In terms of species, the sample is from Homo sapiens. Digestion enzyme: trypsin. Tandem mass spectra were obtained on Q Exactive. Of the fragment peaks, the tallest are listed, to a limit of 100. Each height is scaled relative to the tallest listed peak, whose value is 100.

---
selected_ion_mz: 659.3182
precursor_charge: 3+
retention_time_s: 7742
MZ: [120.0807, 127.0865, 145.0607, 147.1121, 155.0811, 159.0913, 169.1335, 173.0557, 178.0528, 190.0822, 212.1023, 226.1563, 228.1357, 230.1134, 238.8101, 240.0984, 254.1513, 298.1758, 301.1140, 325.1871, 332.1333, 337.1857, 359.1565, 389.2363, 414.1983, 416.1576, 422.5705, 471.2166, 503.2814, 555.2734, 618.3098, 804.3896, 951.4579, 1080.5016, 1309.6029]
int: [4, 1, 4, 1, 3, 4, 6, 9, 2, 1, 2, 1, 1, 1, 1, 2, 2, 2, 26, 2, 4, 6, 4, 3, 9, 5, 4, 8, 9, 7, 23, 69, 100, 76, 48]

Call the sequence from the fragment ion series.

Neutral mass 1974.933 Da (precursor m/z 659.3182, 3+).

y-ion series, C-terminus onward, starting at 19.018 (water plus a proton):
y1 147.1121: +128.0943 = K
y3 389.2363: +242.1242 = a gap, perhaps E + L/I, or K + N
y4 503.2814: +114.0451 = N
y5 618.3098: +115.0284 = D
y6 804.3896: +186.0798 = W
y7 951.4579: +147.0683 = F
y8 1080.5016: +129.0437 = E
y10 1309.6029: +229.1013 = a gap, perhaps Q + T
From the final y ion to the whole peptide (MH+): 666.34 = an unresolved gap

b fragments, read from the N-terminus, starting with one proton (1.007):
b? 173.0557: +172.0484 = a gap, perhaps D + G
b? 301.1140: +128.0583 = Q
b? 414.1983: +113.0843 = L/I
b? 471.2166: +57.0183 = G

b 471.2166 plus y 1309.6029 differs from the neutral mass plus two protons by 196.13 = a gap, perhaps P + V

That gives [gap 172.0484]QLG[gap 196.13][gap 229.1013]EFWDN[gap 242.1242]K; these steps do not settle the rest. L stands for leucine or isoleucine, which have the same mass.

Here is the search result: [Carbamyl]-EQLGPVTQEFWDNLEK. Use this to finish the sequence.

Gap 172.0484 -> [Carbamyl]-E (172.048)
Gap 196.13 -> PV (196.121)
Gap 229.1013 -> TQ (229.106)
Gap 242.1242 -> LE (242.127)
Whole peptide: calculated 1974.932 Da, measured 1974.933.

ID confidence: fairly high, 90%
Identified fragments: 120.0807 immonium F; 127.0865 GP-28 internal; 145.0607 a1; 147.1121 y1; 155.0811 GP internal; 159.0913 immonium W; 173.0557 b1; 212.1023 TQ-18 internal; 228.1357 NL internal; 230.1134 TQ internal; 254.1513 GPV internal; 298.1758 PVT internal; 301.1140 b2; 359.1565 TQE internal; 389.2363 y3; 414.1983 b3; 416.1576 WDN internal; 471.2166 b4; 503.2814 y4; 555.2734 PVTQE internal; 618.3098 y5; 804.3896 y6; 951.4579 y7; 1080.5016 y8; 1309.6029 y10